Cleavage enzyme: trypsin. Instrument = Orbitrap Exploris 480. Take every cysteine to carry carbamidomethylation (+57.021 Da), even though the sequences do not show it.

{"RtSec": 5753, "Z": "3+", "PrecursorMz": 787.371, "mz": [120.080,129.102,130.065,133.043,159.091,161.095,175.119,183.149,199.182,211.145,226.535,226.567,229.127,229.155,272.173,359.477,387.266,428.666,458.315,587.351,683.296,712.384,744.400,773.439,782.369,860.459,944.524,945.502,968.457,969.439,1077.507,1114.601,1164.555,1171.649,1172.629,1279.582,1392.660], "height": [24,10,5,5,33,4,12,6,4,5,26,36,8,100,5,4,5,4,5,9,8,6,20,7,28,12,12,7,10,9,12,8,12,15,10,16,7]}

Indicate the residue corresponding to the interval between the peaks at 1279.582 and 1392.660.
The interval measures 113.078 and matches leucine or isoleucine (L/I), residue mass 113.084.

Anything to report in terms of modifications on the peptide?
No, none to report.

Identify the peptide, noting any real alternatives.
THDTLDVWIDSGCSWEAVIR (near certain)

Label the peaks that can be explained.
| m/z | ion |
|---|---|
| 175.12 | y1 |
| 387.27 | y3 |
| 458.32 | y4 |
| 587.35 | y5 |
| 773.44 | y6 |
| 860.46 | y7 |
| 1077.51 | y9 |
| 1164.56 | y10 |
| 1279.58 | y11 |
| 1392.66 | y12 |
| 683.30 | b6 |
| 782.37 | b7 |
| 968.46 | b8 |
| 133.04 | immonium C(cam) |
| 159.09 | immonium W |

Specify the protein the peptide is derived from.
Isoleucine--tRNA ligase (ileS, A0ABX5QSI5), residues 517 to 536.

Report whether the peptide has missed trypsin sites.
The peptide contains none.